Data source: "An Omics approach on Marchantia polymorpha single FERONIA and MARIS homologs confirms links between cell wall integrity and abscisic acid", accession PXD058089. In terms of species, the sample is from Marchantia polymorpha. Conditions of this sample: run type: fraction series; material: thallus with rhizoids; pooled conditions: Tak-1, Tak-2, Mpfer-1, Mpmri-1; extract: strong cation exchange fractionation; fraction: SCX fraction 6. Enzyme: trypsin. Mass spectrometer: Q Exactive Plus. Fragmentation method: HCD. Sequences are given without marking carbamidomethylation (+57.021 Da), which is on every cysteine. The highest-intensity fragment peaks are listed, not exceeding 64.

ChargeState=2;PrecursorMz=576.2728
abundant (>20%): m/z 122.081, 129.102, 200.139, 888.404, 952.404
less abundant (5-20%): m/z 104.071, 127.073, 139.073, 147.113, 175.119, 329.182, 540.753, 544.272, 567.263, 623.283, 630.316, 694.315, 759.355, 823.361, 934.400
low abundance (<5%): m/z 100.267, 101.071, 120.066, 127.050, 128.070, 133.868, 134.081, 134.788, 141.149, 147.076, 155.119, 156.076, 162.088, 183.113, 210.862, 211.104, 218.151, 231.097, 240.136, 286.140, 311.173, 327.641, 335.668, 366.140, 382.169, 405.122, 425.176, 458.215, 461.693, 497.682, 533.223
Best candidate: AKEEATM[Oxidation]AER, probability 99%
Formula: C45H78N14O19S
Theoretical neutral mass: 1150.5288 Da
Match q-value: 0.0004
Precursor neutral mass: 1150.531 Da
Residues whose order the peaks leave open: M7-E9
Interpreted peaks:
  952.404 y8
  888.404 y8-CH4SO
  200.139 b2
  823.361 y7
  544.272 parent-CH4SO++
  175.119 y1
  540.753 y9++
  694.315 y6
  623.283 y5
  329.182 b3
  934.400 y8-H2O
  630.316 b6
  567.263 parent-H2O++
  311.173 b3-H2O
  183.113 b2-NH3